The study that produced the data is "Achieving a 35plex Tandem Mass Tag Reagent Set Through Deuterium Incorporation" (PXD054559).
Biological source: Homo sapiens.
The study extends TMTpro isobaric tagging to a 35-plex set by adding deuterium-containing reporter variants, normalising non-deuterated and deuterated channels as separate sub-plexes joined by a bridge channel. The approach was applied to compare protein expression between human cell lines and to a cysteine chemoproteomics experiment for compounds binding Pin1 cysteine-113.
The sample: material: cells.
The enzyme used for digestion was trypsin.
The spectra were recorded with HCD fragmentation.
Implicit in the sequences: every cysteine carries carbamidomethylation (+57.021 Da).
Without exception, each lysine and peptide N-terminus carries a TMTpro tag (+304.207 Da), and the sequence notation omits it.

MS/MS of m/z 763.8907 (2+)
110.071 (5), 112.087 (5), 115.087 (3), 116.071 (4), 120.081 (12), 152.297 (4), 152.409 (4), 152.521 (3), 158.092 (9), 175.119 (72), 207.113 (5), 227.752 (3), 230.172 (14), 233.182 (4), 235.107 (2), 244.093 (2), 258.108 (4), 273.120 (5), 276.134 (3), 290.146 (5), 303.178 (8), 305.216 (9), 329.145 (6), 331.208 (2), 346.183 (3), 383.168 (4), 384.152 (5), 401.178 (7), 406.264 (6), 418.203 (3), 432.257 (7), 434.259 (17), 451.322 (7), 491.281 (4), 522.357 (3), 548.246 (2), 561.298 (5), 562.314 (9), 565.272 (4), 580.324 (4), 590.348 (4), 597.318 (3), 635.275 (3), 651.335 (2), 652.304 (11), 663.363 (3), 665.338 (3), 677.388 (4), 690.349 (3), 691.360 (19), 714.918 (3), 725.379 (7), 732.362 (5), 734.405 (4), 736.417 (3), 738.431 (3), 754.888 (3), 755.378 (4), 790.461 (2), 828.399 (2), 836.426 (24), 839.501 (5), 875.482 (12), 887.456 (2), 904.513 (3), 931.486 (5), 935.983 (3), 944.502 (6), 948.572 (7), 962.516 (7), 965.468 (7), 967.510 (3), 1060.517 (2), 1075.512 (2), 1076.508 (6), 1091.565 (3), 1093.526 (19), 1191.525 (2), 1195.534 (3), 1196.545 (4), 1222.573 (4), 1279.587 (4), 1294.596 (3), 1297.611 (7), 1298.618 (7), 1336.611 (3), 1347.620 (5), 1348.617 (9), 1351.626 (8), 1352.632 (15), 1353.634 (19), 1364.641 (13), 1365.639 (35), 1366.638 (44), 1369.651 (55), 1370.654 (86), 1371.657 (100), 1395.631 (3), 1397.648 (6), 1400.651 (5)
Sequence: EQEAISFQDR
Confidence: 99%
Mods: only the fixed ones; Intensity explained: 32%; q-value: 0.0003; Protein: Coiled-coil domain-containing protein 91 (CCDC91, Q7Z6B0); Position in protein: 178-187; Order taken from the database: A4-I5
Interpreted peaks: 175.12: y1, 290.15: y2, 418.20: y3, 565.27: y4, 652.30: y5, 836.43: y7, 965.47: y8, 1093.53: y9, 434.26: b1, 562.31: b2, 691.36: b3, 875.48: b5, 962.52: b6, 158.09: y1-NH3, 273.12: y2-NH3, 401.18: y3-NH3, 548.25: y4-NH3, 635.28: y5-NH3, 1075.51: y9-H2O, 1076.51: y9-NH3, 944.50: b6-H2O, 1091.57: b7-H2O, 406.26: a1, 663.36: a3, 754.89: parent-H2O^2, 755.38: parent-NH3^2, 329.15: internal QEA, 112.09: imm. R-NH3, 120.08: imm. F, 305.22: whole tag